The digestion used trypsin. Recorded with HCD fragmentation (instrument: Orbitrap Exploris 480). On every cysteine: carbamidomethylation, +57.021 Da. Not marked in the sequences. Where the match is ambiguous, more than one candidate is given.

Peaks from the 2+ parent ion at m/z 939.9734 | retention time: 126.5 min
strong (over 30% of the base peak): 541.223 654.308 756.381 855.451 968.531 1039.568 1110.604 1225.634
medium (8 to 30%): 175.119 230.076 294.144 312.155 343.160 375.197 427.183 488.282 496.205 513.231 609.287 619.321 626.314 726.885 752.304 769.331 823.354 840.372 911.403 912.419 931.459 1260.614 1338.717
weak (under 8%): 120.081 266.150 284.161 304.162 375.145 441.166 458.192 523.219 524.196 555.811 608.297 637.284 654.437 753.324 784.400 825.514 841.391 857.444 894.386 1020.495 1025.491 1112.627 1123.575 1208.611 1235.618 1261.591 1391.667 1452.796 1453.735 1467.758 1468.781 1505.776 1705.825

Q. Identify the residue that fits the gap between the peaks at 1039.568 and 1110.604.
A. Gap: 71.036 | Match: alanine (A) | Residue mass: 71.037

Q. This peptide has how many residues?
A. Its length is 17 residues.

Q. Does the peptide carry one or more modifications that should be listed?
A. Yes, as follows: cyclisation to pyroglutamate on the N-terminus.

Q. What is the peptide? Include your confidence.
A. [Gln->pyro-Glu]-QSIDNIDAALVHMLAER, probability 99%

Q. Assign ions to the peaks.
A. y1 175.119 | int. DN 230.076 | a3 284.161 | b3-H2O 294.144 | y2 304.162 | b3 312.155 | int. IDN 343.160 | y3 375.197 | b4 427.183 | y4 488.282 | a5 513.231 | b5-H2O 523.219 | b5-NH3 524.196 | b5 541.223 | y10(2+) 555.811 | y5 619.321 | a6 626.314 | b6-NH3 637.284 | b6 654.308 | y13(2+) 726.885 | b7-NH3 752.304 | y6 756.381 | b7 769.331 | y14(2+) 784.400 | b8-NH3 823.354 | b8 840.372 | y7 855.451 | b9-NH3 894.386 | b9 911.403 | prec-NH3(2+) 931.459 | y8 968.531 | y9 1039.568 | y10 1110.604 | b11 1123.575 | y11-NH3 1208.611 | y11 1225.634 | b12 1260.614 | y12 1338.717 | b13 1391.667

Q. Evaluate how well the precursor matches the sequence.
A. Expected m/z 939.9726; deviation +0.9 ppm.

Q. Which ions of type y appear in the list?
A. y1, y2, y3, y4, y5, y6, y7, y8, y9, y10, y11, y12, y13 and y14.

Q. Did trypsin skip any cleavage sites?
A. None were missed.

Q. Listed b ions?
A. b3, b4, b5, b6, b7, b8, b9, b11, b12 and b13.